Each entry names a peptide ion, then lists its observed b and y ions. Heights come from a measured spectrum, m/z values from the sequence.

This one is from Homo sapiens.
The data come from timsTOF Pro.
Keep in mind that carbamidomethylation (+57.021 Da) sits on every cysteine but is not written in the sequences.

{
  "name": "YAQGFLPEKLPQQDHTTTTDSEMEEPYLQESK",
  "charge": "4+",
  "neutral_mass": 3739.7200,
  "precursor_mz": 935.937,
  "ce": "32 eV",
  "peaks": [[363.166, 41.0, "b3"], [363.187, 34.0, "y3"], [420.188, 54.5, "b4"], [432.727, 100.0, "y7²⁺"], [491.246, 30.1, "y4"], [497.248, 76.9, "y8²⁺"], [561.769, 83.3, "y9²⁺"], [604.330, 78.9, "y5"], [627.290, 63.5, "y10²⁺"], [767.393, 59.0, "y6"], [864.446, 99.4, "y7"], [993.489, 37.2, "y8"], [1180.064, 53.9, "b21²⁺"], [1244.585, 56.4, "b22²⁺"], [1310.105, 53.2, "b23²⁺"], [1374.626, 38.5, "b24²⁺"], [1439.148, 40.4, "b25²⁺"]]
}

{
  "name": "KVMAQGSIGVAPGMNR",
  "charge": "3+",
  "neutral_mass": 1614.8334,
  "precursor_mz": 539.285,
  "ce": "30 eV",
  "peaks": [[287.642, 68.1, "y5²⁺"], [351.684, 46.1, "b7²⁺"], [430.248, 59.8, "b4"], [436.737, 38.2, "b9²⁺"], [477.224, 59.3, "y4"], [558.307, 52.9, "b5"], [574.277, 100.0, "y5"], [615.328, 43.1, "b6"], [645.314, 62.3, "y6"], [664.347, 26.0, "b14²⁺"], [702.360, 33.3, "b7"], [744.377, 36.3, "y15²⁺"], [744.382, 45.6, "y7"], [801.404, 28.9, "y8"], [815.444, 47.1, "b8"], [872.466, 45.1, "b9"], [914.488, 26.5, "y9"], [971.534, 16.2, "b10"], [1001.520, 15.7, "y10"]]
}

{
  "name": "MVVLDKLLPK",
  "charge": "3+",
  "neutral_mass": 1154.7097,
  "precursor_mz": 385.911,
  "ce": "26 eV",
  "peaks": [[244.166, 61.1, "y2"], [330.185, 66.9, "b3"], [357.250, 54.0, "y3"], [470.334, 100.0, "y4"], [598.429, 54.7, "y5"], [713.456, 48.2, "y6"], [826.540, 6.5, "y7"], [925.608, 30.2, "y8"]]
}

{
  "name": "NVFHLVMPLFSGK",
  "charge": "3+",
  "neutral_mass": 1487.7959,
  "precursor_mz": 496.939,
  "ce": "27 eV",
  "peaks": [[291.166, 88.3, "y3"], [438.235, 99.0, "y4"], [469.749, 54.3, "b8²⁺"], [498.246, 45.6, "b4"], [551.319, 47.6, "y5"], [564.815, 73.8, "y10²⁺"], [611.330, 56.3, "b5"], [648.372, 83.5, "y6"], [710.398, 10.7, "b6"], [779.412, 100.0, "y7"], [878.480, 46.6, "y8"]]
}

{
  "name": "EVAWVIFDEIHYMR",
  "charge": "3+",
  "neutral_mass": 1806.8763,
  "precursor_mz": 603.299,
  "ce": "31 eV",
  "peaks": [[306.159, 58.3, "y2"], [469.223, 69.8, "y3"], [482.221, 77.0, "y7²⁺"], [486.235, 43.9, "b4"], [555.755, 68.4, "y8²⁺"], [606.282, 85.6, "y4"], [612.298, 100.0, "y9²⁺"], [661.832, 52.5, "y10²⁺"], [719.366, 30.9, "y5"], [790.390, 61.9, "y12²⁺"], [848.408, 68.4, "y6"], [963.435, 46.0, "y7"], [1110.504, 65.5, "y8"], [1223.588, 34.5, "y9"]]
}

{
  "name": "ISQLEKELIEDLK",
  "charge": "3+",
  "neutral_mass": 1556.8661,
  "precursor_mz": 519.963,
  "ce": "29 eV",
  "peaks": [[260.197, 97.9, "y2"], [329.182, 56.7, "b3"], [375.224, 33.1, "y3"], [494.290, 79.7, "y8²⁺"], [504.266, 100.0, "y4"], [558.811, 52.7, "y9²⁺"], [571.309, 62.8, "b5"], [592.332, 46.6, "b10²⁺"], [615.353, 77.1, "y10²⁺"], [617.350, 63.5, "y5"], [679.382, 92.6, "y11²⁺"], [706.388, 50.0, "b12²⁺"], [722.898, 79.1, "y12²⁺"], [730.435, 35.8, "y6"], [828.446, 64.8, "b7"], [859.477, 38.5, "y7"], [941.530, 61.5, "b8"], [987.572, 23.0, "y8"], [1116.615, 19.6, "y9"], [1229.699, 38.5, "y10"], [1298.684, 6.1, "b11"]]
}

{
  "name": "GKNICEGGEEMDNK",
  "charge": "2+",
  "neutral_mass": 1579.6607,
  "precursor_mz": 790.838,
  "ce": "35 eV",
  "peaks": [[261.156, 100.0, "y2"], [300.167, 59.7, "b3"], [413.251, 59.7, "b4"], [507.223, 83.1, "y4"], [573.281, 7.3, "b5"], [636.266, 8.1, "y5"], [759.345, 52.4, "b7"], [822.330, 25.0, "y7"], [879.351, 66.9, "y8"], [1168.425, 19.4, "y10"], [1281.509, 34.7, "y11"], [1320.520, 18.5, "b12"], [1395.552, 46.8, "y12"]]
}